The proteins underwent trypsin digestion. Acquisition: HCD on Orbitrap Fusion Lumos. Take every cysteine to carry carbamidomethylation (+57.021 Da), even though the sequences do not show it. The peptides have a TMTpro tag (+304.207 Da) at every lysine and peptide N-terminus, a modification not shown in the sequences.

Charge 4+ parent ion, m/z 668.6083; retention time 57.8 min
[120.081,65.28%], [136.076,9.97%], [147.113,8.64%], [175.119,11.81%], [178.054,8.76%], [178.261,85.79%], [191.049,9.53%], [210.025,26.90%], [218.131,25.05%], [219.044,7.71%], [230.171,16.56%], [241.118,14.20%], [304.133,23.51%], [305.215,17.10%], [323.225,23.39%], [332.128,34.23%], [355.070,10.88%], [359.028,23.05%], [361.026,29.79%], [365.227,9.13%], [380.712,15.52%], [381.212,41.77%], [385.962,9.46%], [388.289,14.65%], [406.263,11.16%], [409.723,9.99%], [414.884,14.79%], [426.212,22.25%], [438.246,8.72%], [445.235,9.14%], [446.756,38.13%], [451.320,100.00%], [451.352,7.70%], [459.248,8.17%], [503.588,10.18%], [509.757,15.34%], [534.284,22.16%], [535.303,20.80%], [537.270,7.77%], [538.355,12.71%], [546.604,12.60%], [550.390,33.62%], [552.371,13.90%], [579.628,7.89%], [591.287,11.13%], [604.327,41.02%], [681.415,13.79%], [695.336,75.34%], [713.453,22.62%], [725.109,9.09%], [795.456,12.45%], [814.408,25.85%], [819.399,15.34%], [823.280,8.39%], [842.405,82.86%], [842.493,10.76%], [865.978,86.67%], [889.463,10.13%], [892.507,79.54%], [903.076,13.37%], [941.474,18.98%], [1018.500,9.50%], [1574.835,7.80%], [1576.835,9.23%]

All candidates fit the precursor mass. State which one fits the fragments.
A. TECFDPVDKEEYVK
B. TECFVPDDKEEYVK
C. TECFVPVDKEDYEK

B - TECFVPDDKEEYVK. Matched b and y ion counts: 8 for A, 10 for B and 7 for C.

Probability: 99%
Annotated peaks:
120.08  immonium F
136.08  immonium Y
305.22  intact tag
406.26  b1
451.32  y1
535.30  b2
550.39  y2
695.34  b3
713.45  y3
814.41  a4
842.41  b4
842.49  y4
865.98  y9²⁺
889.46  internal PDDKE
941.47  b5
1018.50  internal PDDKEE